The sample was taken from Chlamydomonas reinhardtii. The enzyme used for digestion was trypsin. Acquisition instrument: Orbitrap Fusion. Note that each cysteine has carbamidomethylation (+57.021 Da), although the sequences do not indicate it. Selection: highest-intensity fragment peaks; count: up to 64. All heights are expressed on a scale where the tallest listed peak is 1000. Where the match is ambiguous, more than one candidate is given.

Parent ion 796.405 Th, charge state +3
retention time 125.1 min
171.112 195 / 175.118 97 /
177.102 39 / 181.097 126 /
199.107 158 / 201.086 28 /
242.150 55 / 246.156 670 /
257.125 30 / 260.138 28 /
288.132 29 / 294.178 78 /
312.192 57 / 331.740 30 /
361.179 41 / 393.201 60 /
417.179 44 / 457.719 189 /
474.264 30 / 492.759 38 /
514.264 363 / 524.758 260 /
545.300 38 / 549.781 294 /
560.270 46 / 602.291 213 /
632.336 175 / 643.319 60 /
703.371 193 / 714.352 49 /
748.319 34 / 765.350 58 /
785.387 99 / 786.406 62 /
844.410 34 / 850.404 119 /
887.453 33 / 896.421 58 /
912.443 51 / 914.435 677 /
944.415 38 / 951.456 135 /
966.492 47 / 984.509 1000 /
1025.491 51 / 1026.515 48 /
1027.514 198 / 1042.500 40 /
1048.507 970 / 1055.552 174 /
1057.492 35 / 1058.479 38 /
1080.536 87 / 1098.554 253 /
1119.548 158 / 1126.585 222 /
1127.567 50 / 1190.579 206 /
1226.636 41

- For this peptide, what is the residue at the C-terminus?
  Arginine, symbol R.

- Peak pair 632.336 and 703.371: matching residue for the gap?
  Difference 71.035, in line with alanine (A) (residue mass 71.037).

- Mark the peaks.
  y(1) at 175.118 | y(2) at 246.156 | y(3) at 361.179 | y(3)^2 at 181.097 | y(4) at 474.264 | y(5) at 545.300 | y(6) at 632.336 | y(7) at 703.371 | y(8) at 850.404 | y(9) at 951.456 | y(10) at 1048.507 | y(10)^2 at 524.758 | y(11) at 1119.548 | y(11)^2 at 560.270 | y(12) at 1190.579 | b(2) at 288.132 | b(5) at 643.319 | b(6) at 714.352 | b(7) at 785.387 | b(8) at 914.435 | b(9) at 1027.514 | b(10) at 1098.554 | y(8)-CH4SO at 786.406 | y(9)-CH4SO at 887.453 | y(10)-CH4SO at 984.509 | y(10)-CH4SO^2 at 492.759 | y(12)-CH4SO at 1126.585 | b(8)-H2O at 896.421 | b(10)-H2O at 1080.536 | a(2) at 260.138 | int. AV at 171.112 | int. PT at 199.107 | int. AE at 201.086 | int. AVA at 242.150 | int. QQ at 257.125 | int. APTM[Oxidation] at 417.179

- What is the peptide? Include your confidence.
  WTVQQAAELAVAAPTM[Oxidation]ASALDAR, high

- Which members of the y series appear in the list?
  y1, y2, y3, y4, y5, y6, y7, y8, y9, y10, y11 and y12.

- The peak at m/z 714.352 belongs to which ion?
  Peak m/z 714.352 -> b(6): the first 6 residues (WTVQQA), charge 1+.

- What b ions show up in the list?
  b2, b5, b6, b7, b8, b9 and b10.